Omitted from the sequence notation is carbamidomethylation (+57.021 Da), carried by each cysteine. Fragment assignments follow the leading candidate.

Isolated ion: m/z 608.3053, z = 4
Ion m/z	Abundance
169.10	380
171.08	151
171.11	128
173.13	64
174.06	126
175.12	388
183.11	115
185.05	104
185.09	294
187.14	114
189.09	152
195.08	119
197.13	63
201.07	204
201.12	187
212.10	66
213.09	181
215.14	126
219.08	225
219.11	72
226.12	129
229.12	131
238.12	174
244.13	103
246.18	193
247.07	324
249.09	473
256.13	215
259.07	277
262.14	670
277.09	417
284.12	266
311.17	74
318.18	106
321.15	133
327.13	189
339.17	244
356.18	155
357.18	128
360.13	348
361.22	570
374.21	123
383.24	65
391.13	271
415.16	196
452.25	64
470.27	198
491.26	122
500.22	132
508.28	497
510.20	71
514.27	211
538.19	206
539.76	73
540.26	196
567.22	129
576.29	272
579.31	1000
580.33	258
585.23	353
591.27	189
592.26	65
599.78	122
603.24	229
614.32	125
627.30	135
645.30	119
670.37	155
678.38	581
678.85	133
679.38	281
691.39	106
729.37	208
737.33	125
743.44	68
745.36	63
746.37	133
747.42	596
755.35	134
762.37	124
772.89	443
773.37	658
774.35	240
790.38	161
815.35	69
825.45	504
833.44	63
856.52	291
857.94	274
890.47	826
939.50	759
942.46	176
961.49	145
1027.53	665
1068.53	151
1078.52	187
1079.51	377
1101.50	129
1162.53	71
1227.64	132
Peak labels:
246.18,y2 +VK
383.24,y3 +H
470.27,y4 +S
833.44,y7 +YSL
890.47,y8 +G
1027.53,y9 +H
514.27,y9^2
1227.64,y11 +SI
614.32,y11^2
678.85,y12^2 +E
729.37,y13^2 +T
772.89,y14^2 +S
857.94,y16^2 +GL
247.07,b2 +MD
415.16,b4 +PA
603.24,b6 +ST
585.23,b6-H2O
755.35,b8-H2O
790.38,b16-H2O^2
219.08,a2
238.12,PAS-H2O internal
256.13,PAS internal
284.12,DPA internal
357.18,PAST internal
Putative peptide: MDPASTLGLSTESIHGYSLSHVK (near certain)
Modified residues: none
Molecular formula: C105H168N28O36S
Theoretical neutral mass: 2429.1897 Da
Explained intensity: 26%
Bonds covered: 14 of 22
Organism: Mus musculus
Precursor neutral mass: 2429.192 Da

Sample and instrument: Sampled organism(s): Mus musculus. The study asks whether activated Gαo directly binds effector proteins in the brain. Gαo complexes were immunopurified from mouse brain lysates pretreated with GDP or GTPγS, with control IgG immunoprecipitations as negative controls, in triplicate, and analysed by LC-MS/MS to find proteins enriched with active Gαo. Conditions of this sample: material: whole brain lysate immunoprecipitate; treatment: anti-Gαo IP, GDP; dose: 100 µM nucleotide; extract: gel plug in-gel tryptic digest. Proteolysis: trypsin. Acquisition instrument: Q Exactive Plus.